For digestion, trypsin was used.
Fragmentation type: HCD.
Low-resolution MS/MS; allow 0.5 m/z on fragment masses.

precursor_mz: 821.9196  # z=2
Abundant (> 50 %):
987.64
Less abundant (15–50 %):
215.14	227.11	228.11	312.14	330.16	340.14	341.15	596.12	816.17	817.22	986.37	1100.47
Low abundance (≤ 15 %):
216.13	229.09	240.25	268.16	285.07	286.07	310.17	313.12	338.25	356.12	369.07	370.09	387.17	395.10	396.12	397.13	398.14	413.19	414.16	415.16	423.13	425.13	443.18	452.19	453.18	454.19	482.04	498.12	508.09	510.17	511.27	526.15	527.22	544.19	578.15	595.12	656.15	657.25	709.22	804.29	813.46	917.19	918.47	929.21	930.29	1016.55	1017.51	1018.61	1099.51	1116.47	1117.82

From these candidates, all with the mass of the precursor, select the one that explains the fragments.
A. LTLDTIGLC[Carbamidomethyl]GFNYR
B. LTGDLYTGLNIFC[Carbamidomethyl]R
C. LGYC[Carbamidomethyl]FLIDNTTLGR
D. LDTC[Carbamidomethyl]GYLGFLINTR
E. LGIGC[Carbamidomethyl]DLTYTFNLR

The answer is LTLDTIGLC[Carbamidomethyl]GFNYR, option A.

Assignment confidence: 98%
Annotation: [(215.14, "b(2)"), (310.17, "b(3)-H2O"), (338.25, "y(2)"), (415.16, "a(4)"), (425.13, "b(4)-H2O"), (443.18, "b(4)"), (452.19, "y(3)"), (526.15, "b(5)-H2O"), (544.19, "b(5)"), (656.15, "y(5)"), (816.17, "y(6)"), (929.21, "y(7)"), (986.37, "y(8)"), (987.64, "b(9)"), (1016.55, "a(10)"), (1099.51, "y(9)")]